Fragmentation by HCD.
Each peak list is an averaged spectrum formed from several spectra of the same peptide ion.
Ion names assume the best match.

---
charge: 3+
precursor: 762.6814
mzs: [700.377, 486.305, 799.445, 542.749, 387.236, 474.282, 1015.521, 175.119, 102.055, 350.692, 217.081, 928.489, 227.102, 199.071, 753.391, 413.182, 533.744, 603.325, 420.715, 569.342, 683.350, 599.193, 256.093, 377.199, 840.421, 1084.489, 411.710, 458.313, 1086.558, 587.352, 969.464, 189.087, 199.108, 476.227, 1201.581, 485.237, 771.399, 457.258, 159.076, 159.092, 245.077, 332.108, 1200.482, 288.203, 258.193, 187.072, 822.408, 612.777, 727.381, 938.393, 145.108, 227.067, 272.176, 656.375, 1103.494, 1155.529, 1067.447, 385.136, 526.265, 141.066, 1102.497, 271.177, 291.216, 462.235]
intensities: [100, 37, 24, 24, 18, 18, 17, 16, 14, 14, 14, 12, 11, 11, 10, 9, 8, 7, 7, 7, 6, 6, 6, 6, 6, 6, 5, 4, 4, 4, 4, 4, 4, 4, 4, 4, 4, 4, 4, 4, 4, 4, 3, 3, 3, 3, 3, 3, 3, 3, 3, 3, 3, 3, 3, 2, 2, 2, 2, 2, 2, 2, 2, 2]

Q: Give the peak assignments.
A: 175.119 (y1 +R); 288.203 (y2 +L); 474.282 (y3 +W); 603.325 (y4 +E); 700.377 (y5 +P); 350.692 (y5 2+); 799.445 (y6 +V); 928.489 (y7 +E); 1015.521 (y8 +S); 1086.558 (y9 +A); 1201.581 (y10 +D); 258.193 (b1 +[+144.1021]-L); 387.236 (b2 +E); 486.305 (b3 +V); 587.352 (b4 +T); 1200.482 (b9); 271.177 (y2-NH3); 457.258 (y3-NH3); 683.350 (y5-NH3); 569.342 (b4-H2O); 656.375 (b5-H3PO4); 771.399 (b6-H3PO4); 938.393 (b7-H2O); 1067.447 (b8-H2O); 1102.497 (b9-H3PO4); 458.313 (a3); 141.066 (int(AS-H2O)); 159.076 (int(AS)); 187.072 (int(DA)); 189.087 (int(SE-CO)); 199.071 (int(SE-H2O)); 199.108 (int(PE-CO)); 217.081 (int(SE)); 227.067 (int(ED-H2O)); 227.102 (int(PE)); 245.077 (int(ED)); 332.108 (int(DSE)); 413.182 (int(PEW)); 526.265 (int(PEWL)); 102.055 (Imm-E); 159.092 (Imm-W); 145.108 (whole tag); 1103.494 (b9-H3PO4 iso1)

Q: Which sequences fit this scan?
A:
  [+144.1021]-LEVTS[+79.9663]DSEDASEVPEWLR (0.85)
  [+144.1021]-LEVTSDS[+79.9663]EDASEVPEWLR (0.10)
Positional isomers that this scan does not fully resolve.